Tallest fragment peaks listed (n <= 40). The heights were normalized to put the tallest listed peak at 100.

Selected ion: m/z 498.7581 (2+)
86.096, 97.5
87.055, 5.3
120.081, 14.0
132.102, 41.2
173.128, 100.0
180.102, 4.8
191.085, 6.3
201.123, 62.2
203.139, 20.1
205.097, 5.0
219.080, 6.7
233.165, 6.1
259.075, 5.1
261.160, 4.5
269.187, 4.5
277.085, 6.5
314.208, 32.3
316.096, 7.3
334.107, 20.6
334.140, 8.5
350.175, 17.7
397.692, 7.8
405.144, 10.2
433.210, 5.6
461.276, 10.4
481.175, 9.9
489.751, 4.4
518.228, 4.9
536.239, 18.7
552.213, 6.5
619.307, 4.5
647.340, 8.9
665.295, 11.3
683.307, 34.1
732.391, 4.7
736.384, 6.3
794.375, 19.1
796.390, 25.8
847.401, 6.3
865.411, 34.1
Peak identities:
173.128: a2
86.096: Imm-L/I
201.123: b2
132.102: y1
865.411: b8
683.307: y6
314.208: b3
796.390: y7
334.107: internal-GEM(+15.99)
203.139: y2
794.375: b7
536.239: y5
350.175: y3
120.081: Imm-F
665.295: y6-H2O
461.276: b4
405.144: internal-GEM(+15.99)A
481.175: internal-FGEM(+15.99)
647.340: b6
334.140: internal-FGE
316.096: internal-GEM(+15.99)-H2O
219.080: internal-M(+15.99)A
277.085: internal-EM(+15.99)
191.085: internal-M(+15.99)A-CO
847.401: b8-H2O
233.165: internal-LF-CO
259.075: internal-EM(+15.99)-H2O
205.097: internal-FG
518.228: y5-H2O
732.391: y7-CH4SO
619.307: y6-CH4SO
261.160: internal-LF
489.751: precursor-H2O^2+
Peptide: SLLFGEM(+15.99)AL [99%]
Mods: oxidation on M7; Theoretical neutral mass: 995.4998 Da; Precursor error: +1.9 ppm; Cleavages seen: 6 of 8; Protein: Intermediate filament family orphan 2 (IFFO2, Q5TF58); Protein's organism: Homo sapiens; Stretches of unproven order: S1-L2, G5-E6

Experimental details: Biological source: Homo sapiens. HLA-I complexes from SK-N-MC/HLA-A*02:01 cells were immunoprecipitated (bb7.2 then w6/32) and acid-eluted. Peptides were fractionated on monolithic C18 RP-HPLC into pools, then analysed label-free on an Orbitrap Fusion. Sample conditions: run type: fraction series; strain: SK-N-MC expressing HLA-A*02:01; material: cells; health: Ewing sarcoma; treatment: interferon gamma; dose: 100 IU/mL; time: 24 h; extract: HLA class I peptides (bb7.2 immunoprecipitation); fraction: 2. The workflow contained no protease digestion step. Instrument: Orbitrap Fusion, HCD.